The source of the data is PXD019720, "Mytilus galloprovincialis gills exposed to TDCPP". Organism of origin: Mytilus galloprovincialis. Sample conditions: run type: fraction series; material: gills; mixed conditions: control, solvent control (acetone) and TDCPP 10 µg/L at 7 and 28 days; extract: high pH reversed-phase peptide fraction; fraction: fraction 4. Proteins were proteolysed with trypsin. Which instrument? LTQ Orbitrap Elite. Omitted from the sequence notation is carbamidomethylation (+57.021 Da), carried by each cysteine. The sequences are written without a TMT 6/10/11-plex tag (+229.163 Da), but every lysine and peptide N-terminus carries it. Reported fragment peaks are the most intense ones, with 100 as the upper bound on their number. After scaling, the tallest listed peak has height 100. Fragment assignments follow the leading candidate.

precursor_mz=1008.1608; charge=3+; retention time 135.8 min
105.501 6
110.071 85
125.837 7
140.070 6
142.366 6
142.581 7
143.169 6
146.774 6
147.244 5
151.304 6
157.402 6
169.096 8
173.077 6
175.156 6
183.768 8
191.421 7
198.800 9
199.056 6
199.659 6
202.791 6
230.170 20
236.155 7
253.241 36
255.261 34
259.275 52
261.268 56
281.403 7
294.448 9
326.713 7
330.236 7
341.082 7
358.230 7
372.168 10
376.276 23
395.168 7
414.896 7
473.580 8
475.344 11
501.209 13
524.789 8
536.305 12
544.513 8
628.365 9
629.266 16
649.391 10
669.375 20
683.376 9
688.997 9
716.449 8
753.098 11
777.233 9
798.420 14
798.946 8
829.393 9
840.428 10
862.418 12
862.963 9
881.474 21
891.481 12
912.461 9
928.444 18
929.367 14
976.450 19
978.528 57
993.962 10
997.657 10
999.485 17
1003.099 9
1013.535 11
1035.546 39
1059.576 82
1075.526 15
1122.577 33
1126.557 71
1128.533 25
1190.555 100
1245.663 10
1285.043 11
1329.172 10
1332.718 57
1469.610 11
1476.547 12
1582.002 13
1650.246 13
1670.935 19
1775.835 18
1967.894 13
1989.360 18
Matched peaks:
- 376.276: y1 +K
- 536.305: y2 +C
- 683.376: y3 +F
- 881.474: y5 +PT
- 978.528: y6 +P
- 1035.546: y7 +G
- 1122.577: y8 +S
- 1332.718: y10 +PI
- 358.230: b1 +Q
- 862.418: b5
- 1075.526: b7 +NV
- 1190.555: b8 +D
- 669.375: b4-CH4SO
- 798.420: b5-CH4SO
- 912.461: b6-CH4SO
- 1126.557: b8-CH4SO
- 330.236: a1
- 501.209: internal HEYA
- 110.071: immonium H
- 230.170: tag ion
Putative peptide: QM[+15.9949]LDENVDHEYAPISGPPTFCK - 99%
Modifications: oxidation on M2; Formula: C127[13C]8H206N30[15N]2O42S2; Matched intensity: 41%; Protein: Aspartate aminotransferase (MGAL_10B071831, A0A8B6G9A0); Location: 84-105; Protein's organism: Mytilus galloprovincialis; Measured neutral mass: 3021.461 Da; Stretches of unproven order: M2-E5, N6-V7, H9-A12, P13-I14, P18-T19